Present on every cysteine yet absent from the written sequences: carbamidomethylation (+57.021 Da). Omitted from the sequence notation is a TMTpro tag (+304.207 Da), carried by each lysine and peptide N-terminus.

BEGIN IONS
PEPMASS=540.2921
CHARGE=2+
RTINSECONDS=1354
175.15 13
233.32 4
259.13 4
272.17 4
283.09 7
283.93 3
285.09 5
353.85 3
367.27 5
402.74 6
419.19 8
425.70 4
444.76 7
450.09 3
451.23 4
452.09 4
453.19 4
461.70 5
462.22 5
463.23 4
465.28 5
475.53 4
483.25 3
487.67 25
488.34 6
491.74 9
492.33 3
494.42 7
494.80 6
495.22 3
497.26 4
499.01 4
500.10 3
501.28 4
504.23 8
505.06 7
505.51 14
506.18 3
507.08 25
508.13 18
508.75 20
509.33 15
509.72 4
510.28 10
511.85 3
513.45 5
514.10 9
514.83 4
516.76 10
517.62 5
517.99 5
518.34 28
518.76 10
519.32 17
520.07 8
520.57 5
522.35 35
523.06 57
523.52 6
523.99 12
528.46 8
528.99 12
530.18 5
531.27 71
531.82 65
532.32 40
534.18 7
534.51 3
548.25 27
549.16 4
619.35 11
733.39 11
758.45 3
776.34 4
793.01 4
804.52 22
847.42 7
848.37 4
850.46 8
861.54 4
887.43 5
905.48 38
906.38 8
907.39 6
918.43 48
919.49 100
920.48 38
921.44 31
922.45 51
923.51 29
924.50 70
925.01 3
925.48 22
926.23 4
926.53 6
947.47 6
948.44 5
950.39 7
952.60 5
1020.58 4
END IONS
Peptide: NEANATR - almost certain, 98%
Elemental formula: C37[13C]7H75N13[15N]2O16; Share of listed intensity explained: 20%; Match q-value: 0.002; Source protein: E3 SUMO-protein ligase RanBP2 (RANBP2, P49792); Residues: 1556-1562; Organism: Homo sapiens; Measured neutral mass: 1078.570 Da; Residues the ladder does not order: none
Peak labels: {"175.15": "y1", "259.13": "y2-NH3", "419.19": "b1", "531.27": "precursor-H2O²⁺", "532.32": "y5", "548.25": "b2", "549.16": "b2 M+1", "619.35": "b3", "733.39": "b4", "804.52": "b5", "887.43": "b6-H2O", "905.48": "b6", "906.38": "b6 M+1"}

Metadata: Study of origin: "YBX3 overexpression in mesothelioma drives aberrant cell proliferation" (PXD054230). Sample source (organism): Homo sapiens. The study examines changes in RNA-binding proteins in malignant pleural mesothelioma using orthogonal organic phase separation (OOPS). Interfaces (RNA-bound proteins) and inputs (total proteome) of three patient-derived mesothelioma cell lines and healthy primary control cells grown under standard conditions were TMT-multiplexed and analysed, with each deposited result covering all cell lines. Experimental condition: material: cultured cells; mixed conditions: mesothelioma patient-derived cell lines 7T, 8T, 13T and healthy primary control cells. Digestion enzyme: trypsin. Measured on Orbitrap Fusion Lumos (CID). Fragment tolerance: 0.5 m/z.